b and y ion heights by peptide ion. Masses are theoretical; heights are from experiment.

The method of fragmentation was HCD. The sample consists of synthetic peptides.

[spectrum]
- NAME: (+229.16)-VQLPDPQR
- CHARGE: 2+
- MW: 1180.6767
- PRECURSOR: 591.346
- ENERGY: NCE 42
175.12 Th / 32 y1;
303.18 Th / 3 y2;
329.24 Th / 20 b1;
400.23 Th / 100 y3;
457.30 Th / 35 b2;
570.38 Th / 12 b3;
612.31 Th / 1 y5;
782.46 Th / 15 b5

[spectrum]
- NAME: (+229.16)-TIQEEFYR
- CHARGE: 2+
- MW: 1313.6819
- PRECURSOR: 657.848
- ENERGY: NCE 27
175.12 Th / 83 y1;
331.22 Th / 44 b1;
338.18 Th / 11 y2;
444.30 Th / 23 b2;
485.25 Th / 77 y3;
572.36 Th / 23 b3;
614.29 Th / 61 y4;
701.40 Th / 72 b4;
830.45 Th / 100 b5;
977.51 Th / 63 b6;
984.48 Th / 36 y7;
1140.58 Th / 35 b7

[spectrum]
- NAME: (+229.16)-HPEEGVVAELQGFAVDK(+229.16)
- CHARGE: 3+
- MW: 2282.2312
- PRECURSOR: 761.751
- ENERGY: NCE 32
297.17 Th / 2 b3(2+);
361.69 Th / 3 b4(2+);
367.23 Th / 24 b1;
376.28 Th / 57 y1;
390.20 Th / 43 b5(2+);
439.73 Th / 78 b6(2+);
489.27 Th / 78 b7(2+);
491.30 Th / 78 y2;
497.28 Th / 2 y7(2+);
524.78 Th / 61 b8(2+);
589.31 Th / 100 b9(2+);
590.37 Th / 59 y3;
593.32 Th / 6 b3;
645.85 Th / 17 b10(2+);
661.41 Th / 70 y4;
709.88 Th / 13 b11(2+);
722.37 Th / 7 b4;
738.39 Th / 40 b12(2+);
779.39 Th / 15 b5;
808.48 Th / 30 y5;
811.92 Th / 3 b13(2+);
847.44 Th / 4 b14(2+);
865.50 Th / 82 y6;
878.46 Th / 44 b6;
977.53 Th / 39 b7;
993.56 Th / 24 y7;
1048.56 Th / 18 b8;
1106.64 Th / 7 y8;
1177.61 Th / 32 b9;
1235.68 Th / 4 y9;
1290.69 Th / 14 b10;
1306.72 Th / 3 y10;
1418.75 Th / 2 b11;
1475.77 Th / 2 b12